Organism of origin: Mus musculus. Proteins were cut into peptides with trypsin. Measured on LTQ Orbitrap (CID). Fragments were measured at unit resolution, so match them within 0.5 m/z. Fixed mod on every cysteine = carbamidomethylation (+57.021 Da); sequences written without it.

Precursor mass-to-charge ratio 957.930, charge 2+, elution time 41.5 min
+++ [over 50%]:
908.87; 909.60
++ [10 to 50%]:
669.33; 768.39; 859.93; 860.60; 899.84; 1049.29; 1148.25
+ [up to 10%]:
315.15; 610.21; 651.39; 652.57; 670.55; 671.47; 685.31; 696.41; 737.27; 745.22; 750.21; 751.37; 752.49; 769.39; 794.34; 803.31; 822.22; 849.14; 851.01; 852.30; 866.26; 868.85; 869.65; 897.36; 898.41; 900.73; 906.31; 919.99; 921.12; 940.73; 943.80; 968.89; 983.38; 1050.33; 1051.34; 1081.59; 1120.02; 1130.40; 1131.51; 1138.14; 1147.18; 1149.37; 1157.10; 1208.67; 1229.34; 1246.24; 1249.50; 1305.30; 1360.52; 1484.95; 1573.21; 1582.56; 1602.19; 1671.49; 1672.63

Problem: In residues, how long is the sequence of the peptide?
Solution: Peptide length = 17 residues.

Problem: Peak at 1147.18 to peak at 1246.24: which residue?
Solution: It works out to 99.06, which fits valine (V) (residue mass 99.07).

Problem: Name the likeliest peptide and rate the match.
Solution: LVDS[Phospho]DGS[Phospho]LAEVPKEAPK
Match confidence: 0.99
Alternative assignments: none

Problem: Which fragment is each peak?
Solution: y(6) = 669.33, y(7) = 768.39, y(8) = 897.36, y(10) = 1081.59, y(14)^2 = 794.34, b(5) = 610.21, b(10) = 1147.18, b(11) = 1246.24, b(15) = 1671.49, y(6)-H2O = 651.39, b(10)-H3PO4 = 1049.29, b(11)-H3PO4 = 1148.25, b(14)-H2O = 1582.56, precursor-H3PO4^2 = 908.87, y(7) isotope = 769.39, y(8) isotope = 898.41, b(10)-H3PO4 isotope = 1050.33, b(11)-H3PO4 isotope = 1149.37, b(15) isotope = 1672.63

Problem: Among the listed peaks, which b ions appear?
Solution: b5, b10, b11 and b15.

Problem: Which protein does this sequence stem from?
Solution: Metalloreductase STEAP3 (Steap3, Q8CI59), residues 14 to 30.

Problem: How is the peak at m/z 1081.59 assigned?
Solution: The ion at m/z 1081.59 is y(10), corresponding to the last 10 residues (LAEVPKEAPK), charge 1+.

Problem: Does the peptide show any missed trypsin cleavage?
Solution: After K13; 1 in total.